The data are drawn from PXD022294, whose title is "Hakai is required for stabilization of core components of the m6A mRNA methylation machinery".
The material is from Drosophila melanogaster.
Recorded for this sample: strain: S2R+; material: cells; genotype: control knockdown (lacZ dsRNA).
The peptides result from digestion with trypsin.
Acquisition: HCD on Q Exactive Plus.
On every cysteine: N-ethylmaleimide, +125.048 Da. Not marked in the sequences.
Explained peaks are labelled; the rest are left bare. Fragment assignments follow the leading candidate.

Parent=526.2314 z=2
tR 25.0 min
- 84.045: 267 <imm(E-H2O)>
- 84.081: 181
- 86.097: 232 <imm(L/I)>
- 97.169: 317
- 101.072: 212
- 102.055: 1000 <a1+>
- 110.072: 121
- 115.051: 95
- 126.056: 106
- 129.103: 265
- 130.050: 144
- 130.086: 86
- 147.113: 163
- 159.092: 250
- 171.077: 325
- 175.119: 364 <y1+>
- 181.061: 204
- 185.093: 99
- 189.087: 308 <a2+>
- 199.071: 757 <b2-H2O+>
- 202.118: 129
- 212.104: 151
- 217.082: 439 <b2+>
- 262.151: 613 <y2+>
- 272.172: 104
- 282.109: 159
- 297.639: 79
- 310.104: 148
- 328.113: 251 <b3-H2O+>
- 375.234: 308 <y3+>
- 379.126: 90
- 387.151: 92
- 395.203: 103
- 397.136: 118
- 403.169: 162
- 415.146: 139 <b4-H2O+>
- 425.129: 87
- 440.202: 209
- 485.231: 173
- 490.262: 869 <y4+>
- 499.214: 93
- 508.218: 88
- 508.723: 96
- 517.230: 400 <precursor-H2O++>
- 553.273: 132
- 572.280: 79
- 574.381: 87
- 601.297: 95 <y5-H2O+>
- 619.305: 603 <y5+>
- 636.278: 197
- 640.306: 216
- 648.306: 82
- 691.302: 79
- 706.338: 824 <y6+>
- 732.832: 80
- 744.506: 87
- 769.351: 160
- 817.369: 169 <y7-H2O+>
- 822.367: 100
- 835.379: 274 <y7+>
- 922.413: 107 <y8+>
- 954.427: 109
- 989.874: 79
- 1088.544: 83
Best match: ESESEDISR - confident, 99%
Modified residues: none
Chemical formula: C40H66N12O21
Theoretical neutral mass: 1050.4465 Da
Intensity explained: 56%
Cleavages seen: 8 of 8
Organism: Drosophila melanogaster
Neutral mass: 1050.448 Da
Residues whose order the peaks leave open: none